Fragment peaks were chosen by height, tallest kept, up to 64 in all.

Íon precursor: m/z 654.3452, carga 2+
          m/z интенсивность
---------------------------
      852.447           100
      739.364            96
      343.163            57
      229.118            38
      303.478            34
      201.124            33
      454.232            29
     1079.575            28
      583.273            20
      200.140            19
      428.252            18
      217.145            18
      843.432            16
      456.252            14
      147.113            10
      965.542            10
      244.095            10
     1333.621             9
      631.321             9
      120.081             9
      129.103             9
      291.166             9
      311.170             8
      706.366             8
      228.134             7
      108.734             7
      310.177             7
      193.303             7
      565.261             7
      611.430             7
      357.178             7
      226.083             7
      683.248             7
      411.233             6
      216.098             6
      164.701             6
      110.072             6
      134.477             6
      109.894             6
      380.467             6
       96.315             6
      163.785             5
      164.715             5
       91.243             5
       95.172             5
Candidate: VENIIGVEYGSK, secure
Mods: none; Molecular formula: C58H94N14O20; Error: -0.8 ppm; Cleavages seen: 8 of 11; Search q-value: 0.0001; Protein match: tRNA (adenine(58)-N(1))-methyltransferase catalytic subunit TRMT61A (Trmt61, Q9VBH7); Position in protein: 55-66; Species: Drosophila melanogaster; Observed mass: 1306.676 Da; Residues the ladder does not order: V1-E2, G6-V7, G10-S11
Interpreted peaks: 852.447 [y8], 739.364 [y7], 343.163 [b3], 229.118 [b2], 201.124 [a2], 454.232 [y4], 1079.575 [y10], 583.273 [y5], 200.140 [int NI-CO], 428.252 [a4], 456.252 [b4], 147.113 [y1], 965.542 [y9], 244.095 [int EN], 129.103 [y1-H2O], 291.166 [y3], 228.134 [int NI], 565.261 [y5-H2O], 357.178 [int ENI], 226.083 [int EN-H2O], 216.098 [int EN-CO]

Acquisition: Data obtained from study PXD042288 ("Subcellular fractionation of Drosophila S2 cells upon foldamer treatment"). Taxonomy: Drosophila melanogaster. The study examines how synthetic foldamers that mimic double-stranded DNA affect the chromatin-bound proteome, with a focus on interference with the origin recognition complex. Drosophila cells were grown with 10 µM foldamer or without foldamer for 48 h, then separated into subcellular fractions for proteomic comparison. Cells were separated with a subcellular protein fractionation kit with an adapted MNase step, then digested by iST with SP3. Peptides were run on nanoLC C18 with a 50-min gradient and DDA on a Q Exactive HF or Orbitrap Exploris 480. Sample conditions: material: cultured cells; medium: Schneider's Drosophila medium; time: 48 h. Proteins were digested with trypsin. The instrument was Q Exactive HF, and the fragmentation method was HCD.